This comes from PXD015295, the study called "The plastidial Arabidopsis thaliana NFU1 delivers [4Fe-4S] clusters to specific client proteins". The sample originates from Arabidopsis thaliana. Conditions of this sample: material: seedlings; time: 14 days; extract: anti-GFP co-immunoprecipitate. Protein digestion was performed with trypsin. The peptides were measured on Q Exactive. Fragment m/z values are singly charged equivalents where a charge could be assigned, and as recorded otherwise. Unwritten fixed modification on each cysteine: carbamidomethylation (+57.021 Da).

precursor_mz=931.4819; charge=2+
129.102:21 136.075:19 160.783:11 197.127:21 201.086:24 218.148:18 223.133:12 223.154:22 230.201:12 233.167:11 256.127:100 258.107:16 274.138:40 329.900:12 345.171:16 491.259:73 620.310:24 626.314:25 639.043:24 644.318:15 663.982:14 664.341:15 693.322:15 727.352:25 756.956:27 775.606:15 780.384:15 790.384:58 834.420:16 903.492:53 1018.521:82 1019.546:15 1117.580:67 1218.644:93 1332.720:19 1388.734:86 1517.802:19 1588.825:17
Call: SSVAEGLTVDGILESWAK
How sure: 99%
Modifications: none | Theoretical neutral mass: 1860.9469 Da | Error: +1.3 ppm | Precursor neutral mass: 1860.949 Da | Order taken from the database: S1-V3, G6-L7, G11-L13, S15-W16, A17-K18
Annotated peaks:
| m/z | ion |
|---|---|
| 256.127 | b3-H2O |
| 1218.644 | y11 |
| 1388.734 | y13 |
| 1018.521 | y9 |
| 491.259 | y4 |
| 1117.580 | y10 |
| 903.492 | y8 |
| 274.138 | b3 |
| 626.314 | b7-H2O |
| 727.352 | b8-H2O |
| 201.086 | internal AE |
| 620.310 | y5 |
| 129.102 | y1-H2O |
| 1517.802 | y14 |
| 218.148 | y2 |
| 1588.825 | y15 |
| 345.171 | b4 |
| 258.107 | internal AEG |
| 644.318 | b7 |